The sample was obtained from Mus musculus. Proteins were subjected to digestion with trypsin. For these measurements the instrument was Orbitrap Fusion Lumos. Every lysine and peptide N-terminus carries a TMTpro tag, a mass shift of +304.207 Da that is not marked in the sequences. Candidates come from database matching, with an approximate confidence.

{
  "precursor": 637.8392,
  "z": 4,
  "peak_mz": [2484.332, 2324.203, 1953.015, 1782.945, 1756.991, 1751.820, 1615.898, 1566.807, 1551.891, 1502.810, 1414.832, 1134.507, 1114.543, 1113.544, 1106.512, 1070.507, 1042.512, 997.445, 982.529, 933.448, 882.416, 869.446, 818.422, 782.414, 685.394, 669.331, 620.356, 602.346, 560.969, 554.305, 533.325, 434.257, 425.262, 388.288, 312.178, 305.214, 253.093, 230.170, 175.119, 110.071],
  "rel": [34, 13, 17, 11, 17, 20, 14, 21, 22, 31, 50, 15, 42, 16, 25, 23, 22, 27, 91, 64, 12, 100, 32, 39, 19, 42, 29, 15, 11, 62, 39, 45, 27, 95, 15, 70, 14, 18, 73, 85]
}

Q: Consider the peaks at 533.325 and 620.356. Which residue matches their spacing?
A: The residue matching the gap of 87.031 is serine (S), residue mass 87.032.

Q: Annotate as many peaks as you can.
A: 175.119 (y1 +R) | 312.178 (y2 +H) | 425.262 (y3 +L) | 554.305 (y4 +E) | 669.331 (y5 +D) | 782.414 (y6 +L) | 869.446 (y7 +S) | 982.529 (y8 +L) | 1414.832 (y9 +K) | 1551.891 (y10 +H) | 434.257 (b1 +E) | 533.325 (b2 +V) | 620.356 (b3 +S) | 882.416 (b5 +M[+15.9949]D) | 997.445 (b6 +D) | 1134.507 (b7 +H) | 1566.807 (b8 +K) | 602.346 (b3-H2O) | 818.422 (b5-CH4SO) | 933.448 (b6-CH4SO) | 1070.507 (b7-CH4SO) | 1502.810 (b8-CH4SO) | 1615.898 (b9-CH4SO) | 1106.512 (a7) | 253.093 (internal DH) | 685.394 (internal DHK) | 110.071 (immonium H) | 305.214 (intact tag)

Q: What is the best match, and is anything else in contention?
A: EVSM[+15.9949]DDHKLSLDELHR
Posterior probability: 99%

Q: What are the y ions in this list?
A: y1, y2, y3, y4, y5, y6, y7, y8, y9 and y10.